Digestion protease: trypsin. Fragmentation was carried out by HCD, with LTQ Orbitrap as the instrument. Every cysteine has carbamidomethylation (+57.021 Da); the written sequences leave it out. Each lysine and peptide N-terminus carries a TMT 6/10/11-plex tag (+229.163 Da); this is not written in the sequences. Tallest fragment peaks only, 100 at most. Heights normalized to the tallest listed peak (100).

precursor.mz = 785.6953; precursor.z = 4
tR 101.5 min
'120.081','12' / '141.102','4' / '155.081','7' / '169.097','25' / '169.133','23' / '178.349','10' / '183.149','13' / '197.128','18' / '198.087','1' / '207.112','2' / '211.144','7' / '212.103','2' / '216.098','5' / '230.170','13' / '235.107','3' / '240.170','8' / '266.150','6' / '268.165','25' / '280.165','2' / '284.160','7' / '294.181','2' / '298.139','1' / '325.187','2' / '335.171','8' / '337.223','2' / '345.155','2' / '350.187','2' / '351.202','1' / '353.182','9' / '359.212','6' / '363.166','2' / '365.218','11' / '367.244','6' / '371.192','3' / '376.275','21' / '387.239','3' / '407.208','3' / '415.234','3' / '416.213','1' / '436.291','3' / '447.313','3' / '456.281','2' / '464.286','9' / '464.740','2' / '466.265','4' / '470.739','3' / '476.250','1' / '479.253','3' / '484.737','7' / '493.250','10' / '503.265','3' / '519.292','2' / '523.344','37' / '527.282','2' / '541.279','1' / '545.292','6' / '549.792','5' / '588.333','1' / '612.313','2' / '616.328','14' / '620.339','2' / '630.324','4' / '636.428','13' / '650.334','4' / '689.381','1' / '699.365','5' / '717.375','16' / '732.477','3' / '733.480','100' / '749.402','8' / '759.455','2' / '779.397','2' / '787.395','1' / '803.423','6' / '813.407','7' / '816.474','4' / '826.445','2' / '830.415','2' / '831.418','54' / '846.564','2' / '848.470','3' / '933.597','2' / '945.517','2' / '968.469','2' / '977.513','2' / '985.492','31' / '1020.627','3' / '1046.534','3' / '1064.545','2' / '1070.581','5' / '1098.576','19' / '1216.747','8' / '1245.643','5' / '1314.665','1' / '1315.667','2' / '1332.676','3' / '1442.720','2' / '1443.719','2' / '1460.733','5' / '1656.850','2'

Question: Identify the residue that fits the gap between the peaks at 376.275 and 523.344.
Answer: Difference 147.069, in line with phenylalanine (F) (residue mass 147.068).

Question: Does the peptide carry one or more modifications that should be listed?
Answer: The answer is no.

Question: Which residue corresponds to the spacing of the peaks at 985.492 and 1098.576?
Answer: A difference of 113.084 is observed; it matches leucine or isoleucine (L/I), residue mass 113.084.

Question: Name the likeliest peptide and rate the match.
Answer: EWATNPGLFSQPVPAVPVSSIPLFK
Certainty: 99%

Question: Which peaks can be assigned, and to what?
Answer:
| m/z | ion |
|---|---|
| 120.081 | immonium F |
| 141.102 | int(PA-CO) |
| 155.081 | int(PG) |
| 169.097 | int(PA) |
| 169.133 | int(PV-CO) |
| 183.149 | int(IP-CO) |
| 197.128 | int(PV) |
| 198.087 | int(TN-H2O) |
| 207.112 | int(FS-CO) |
| 211.144 | int(IP) |
| 212.103 | int(NP) |
| 216.098 | int(TN) |
| 230.170 | intact tag |
| 235.107 | int(FS) |
| 266.150 | int(PVS-H2O) |
| 268.165 | int(PGL) |
| 284.160 | int(PVS) |
| 294.181 | int(PVP) |
| 325.187 | int(QPV) |
| 345.155 | int(FSQ-H2O) |
| 359.212 | b1 |
| 363.166 | int(FSQ) |
| 365.218 | int(PVPA) |
| 367.244 | y4++ |
| 371.192 | int(PVSS) |
| 376.275 | y1 |
| 415.234 | int(PGLF) |
| 464.286 | int(PVPAV) |
| 476.250 | int(LFSQ) |
| 523.344 | y2 |
| 527.282 | b2-H2O |
| 545.292 | b2 |
| 588.333 | a3 |
| 616.328 | b3 |
| 630.324 | int(PGLFSQ) |
| 636.428 | y3 |
| 689.381 | a4 |
| 699.365 | b4-H2O |
| 717.375 | b4 |
| 733.480 | y4 |
| 803.423 | a5 |
| 813.407 | b5-H2O |
| 831.418 | b5 |
| 846.564 | y5 |
| 933.597 | y6 |
| 968.469 | b7-NH3 |
| 985.492 | b7 |
| 1020.627 | y7 |
| 1070.581 | a8 |
| 1098.576 | b8 |
| 1216.747 | y9 |
| 1245.643 | b9 |
| 1314.665 | b10-H2O |
| 1315.667 | b10-H2O isotope |
| 1332.676 | b10 |
| 1442.720 | b11-H2O |
| 1443.719 | b11-NH3 |
| 1460.733 | b11 |
| 1656.850 | b13 |

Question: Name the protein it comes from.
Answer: NGFI-A-binding protein 2 (NAB2, Q15742, Homo sapiens), residues 105 to 129 (other genes whose proteins hold it: 1).